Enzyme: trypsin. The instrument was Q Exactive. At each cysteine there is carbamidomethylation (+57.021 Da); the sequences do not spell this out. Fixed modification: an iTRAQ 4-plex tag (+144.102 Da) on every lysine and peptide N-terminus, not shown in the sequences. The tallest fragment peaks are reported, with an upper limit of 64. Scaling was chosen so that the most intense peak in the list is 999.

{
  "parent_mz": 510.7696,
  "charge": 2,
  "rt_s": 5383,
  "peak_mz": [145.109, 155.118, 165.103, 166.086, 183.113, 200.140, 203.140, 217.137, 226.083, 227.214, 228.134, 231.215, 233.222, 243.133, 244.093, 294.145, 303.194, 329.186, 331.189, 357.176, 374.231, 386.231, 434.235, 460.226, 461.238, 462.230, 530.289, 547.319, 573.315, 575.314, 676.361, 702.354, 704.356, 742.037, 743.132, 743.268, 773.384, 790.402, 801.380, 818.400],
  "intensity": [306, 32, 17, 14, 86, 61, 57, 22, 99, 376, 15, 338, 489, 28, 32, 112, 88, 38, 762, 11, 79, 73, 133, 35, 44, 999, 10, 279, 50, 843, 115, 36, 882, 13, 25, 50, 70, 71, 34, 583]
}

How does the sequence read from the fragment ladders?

Precursor (2+) at m/z 510.7696: neutral mass 1019.525 Da.

b series, read from the N-terminus, starting from a proton (1.007):
b1 331.189: +330.182 = W with the terminal +144.10
b2 462.230: +131.041 = M
b3 575.314: +113.084 = L/I
b4 704.356: +129.042 = E
b5 818.400: +114.044 = N
The last b ion falls 184.12 short of MH+ minus water, which corresponds to possibly A + L/I (order not shown)

The steps fix WMLEN<gap 184.12>, where a mass stands for residues that they leave open. Leu and Ile weigh the same, so both are written L.

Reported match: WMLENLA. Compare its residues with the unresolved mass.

LA accounts for the 184.12 gap (calc. 184.121).
Calculated mass 1019.523 Da; observed 1019.525 Da.

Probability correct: 0.98
Identified fragments: 145.109 is cleaved tag | 200.140 is internal-NL-CO | 203.140 is y2 | 226.083 is internal-EN-H2O | 228.134 is internal-NL | 243.133 is internal-LE | 244.093 is internal-EN | 303.194 is a1 | 331.189 is b1 | 357.176 is internal-LEN | 434.235 is a2 | 462.230 is b2 | 547.319 is a3 | 575.314 is b3 | 676.361 is a4 | 704.356 is b4 | 790.402 is a5 | 801.380 is b5-NH3 | 818.400 is b5